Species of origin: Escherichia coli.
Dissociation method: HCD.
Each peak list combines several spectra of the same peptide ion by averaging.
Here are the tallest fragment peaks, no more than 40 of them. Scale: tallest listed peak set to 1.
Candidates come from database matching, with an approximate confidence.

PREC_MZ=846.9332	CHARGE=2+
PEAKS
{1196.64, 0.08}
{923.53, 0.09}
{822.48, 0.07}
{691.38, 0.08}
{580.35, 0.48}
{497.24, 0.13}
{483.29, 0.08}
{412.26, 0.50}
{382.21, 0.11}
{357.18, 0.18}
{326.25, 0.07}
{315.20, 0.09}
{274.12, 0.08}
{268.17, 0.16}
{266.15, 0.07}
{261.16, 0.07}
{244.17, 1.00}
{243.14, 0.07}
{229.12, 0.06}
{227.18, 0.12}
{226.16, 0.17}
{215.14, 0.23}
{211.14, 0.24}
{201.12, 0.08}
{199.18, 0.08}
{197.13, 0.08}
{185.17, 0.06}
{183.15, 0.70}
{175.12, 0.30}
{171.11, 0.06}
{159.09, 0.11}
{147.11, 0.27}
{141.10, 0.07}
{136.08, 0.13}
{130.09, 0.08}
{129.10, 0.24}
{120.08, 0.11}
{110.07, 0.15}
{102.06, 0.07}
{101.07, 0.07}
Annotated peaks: 102.06: imm. E, 129.10: y1-H2O+, 130.09: y1-NH3+, 147.11: y1+, 159.09: imm. W, 171.11: int(LG), 183.15: a2+, 197.13: int(TL-H2O), 211.14: b2+, 215.14: int(TL), 226.16: y2-H2O+, 243.14: int(LE), 244.17: y2+, 266.15: int(PAP), 268.17: b3+, 274.12: int(SW), 315.20: y3+, 382.21: b4+, 412.26: y4+, 483.29: y5+, 497.24: b5+, 580.35: y6+, 691.38: y7-H2O+, 822.48: y8+, 923.53: y9+, 1196.64: y11+
Proposed peptide: PLGNN[Deamidated]SWTLEPAPAPK, probability 95%
Theoretical neutral mass: 1691.8519 Da
Share of listed intensity explained: 77%
Bonds covered: 12 of 15
Protein's organism: Escherichia coli
Order not shown by the fragments: P1-L2, S6-W7, L9-E10